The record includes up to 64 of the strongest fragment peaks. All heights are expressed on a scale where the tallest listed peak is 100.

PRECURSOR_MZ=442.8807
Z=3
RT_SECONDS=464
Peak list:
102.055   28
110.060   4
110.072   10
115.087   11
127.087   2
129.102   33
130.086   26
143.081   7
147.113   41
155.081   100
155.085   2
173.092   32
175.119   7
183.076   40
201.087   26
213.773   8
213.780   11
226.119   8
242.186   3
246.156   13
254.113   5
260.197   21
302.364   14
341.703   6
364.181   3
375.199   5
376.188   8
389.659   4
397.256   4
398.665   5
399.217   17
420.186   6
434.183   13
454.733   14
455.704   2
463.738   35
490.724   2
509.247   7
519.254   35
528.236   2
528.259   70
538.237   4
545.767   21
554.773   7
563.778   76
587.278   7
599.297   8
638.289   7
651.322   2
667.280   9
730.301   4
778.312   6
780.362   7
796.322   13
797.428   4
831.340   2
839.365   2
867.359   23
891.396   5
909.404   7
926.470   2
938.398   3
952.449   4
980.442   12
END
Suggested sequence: EAAEEDREHIK
Estimated confidence: 99%
Competing matches: nothing close
Explained intensity: 62%; Backbone bonds with an ion: 9 of 10; Species: Legionella pneumophila
Fragment annotation: [(563.78, "y(9)++"), (528.26, "y(8)++"), (147.11, "y(1)"), (183.08, "b(2)-H2O"), (519.25, "y(8)-H2O++"), (463.74, "y(7)++"), (129.10, "y(1)-H2O"), (173.09, "a(2)"), (102.06, "a(1)"), (201.09, "b(2)"), (130.09, "y(1)-NH3"), (260.20, "y(2)"), (399.22, "y(6)++"), (454.73, "y(7)-H2O++"), (115.09, "internal AA-CO"), (110.07, "immonium H"), (599.30, "y(10)++"), (376.19, "y(9)+++"), (143.08, "internal AA"), (554.77, "y(9)-H2O++"), (341.70, "y(5)++"), (254.11, "b(3)-H2O"), (538.24, "internal DREH"), (397.26, "y(3)"), (797.43, "y(6)"), (242.19, "y(2)-H2O"), (926.47, "y(7)")]

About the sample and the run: The sample was sourced from Legionella pneumophila. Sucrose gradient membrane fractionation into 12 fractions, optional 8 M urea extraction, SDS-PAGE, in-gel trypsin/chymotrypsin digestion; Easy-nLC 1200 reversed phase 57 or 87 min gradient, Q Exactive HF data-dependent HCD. The protease used was trypsin. These are HCD spectra.